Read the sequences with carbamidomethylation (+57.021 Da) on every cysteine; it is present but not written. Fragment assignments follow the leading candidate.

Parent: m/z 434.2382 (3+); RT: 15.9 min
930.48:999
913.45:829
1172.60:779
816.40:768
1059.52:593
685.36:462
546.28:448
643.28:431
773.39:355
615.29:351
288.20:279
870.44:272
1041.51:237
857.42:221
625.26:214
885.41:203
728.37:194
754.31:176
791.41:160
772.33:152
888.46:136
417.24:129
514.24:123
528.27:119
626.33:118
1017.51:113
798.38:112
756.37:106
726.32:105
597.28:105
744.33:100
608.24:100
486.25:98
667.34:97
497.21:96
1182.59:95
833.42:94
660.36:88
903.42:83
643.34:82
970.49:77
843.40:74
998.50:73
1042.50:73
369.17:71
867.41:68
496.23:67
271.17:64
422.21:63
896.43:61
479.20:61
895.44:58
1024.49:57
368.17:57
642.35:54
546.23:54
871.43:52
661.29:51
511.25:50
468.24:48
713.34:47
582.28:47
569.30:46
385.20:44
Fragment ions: 288.20 [y2], 417.24 [y3], 546.28 [y4], 833.42 [y6], 930.48 [y7], 1059.52 [y8], 1172.60 [y9], 271.17 [y2-NH3], 528.27 [y4-H2O], 685.36 [y5-NH3], 816.40 [y6-NH3], 913.45 [y7-NH3], 1041.51 [y8-H2O], 1042.50 [y8-NH3], 385.20 [int PMR], 514.24 [int EPMR], 546.23 [int MREE], 643.28 [int PMREE], 756.37 [int PMREEL]
Peptide call: KIEPMREELR (almost certain)
Chemical formula: C55H97N17O17S; Share of listed intensity explained: 57%; Bond coverage: 7 of 9; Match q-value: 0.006

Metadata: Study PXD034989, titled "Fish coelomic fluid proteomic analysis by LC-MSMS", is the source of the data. Protease used: trypsin. Data were collected on timsTOF Pro.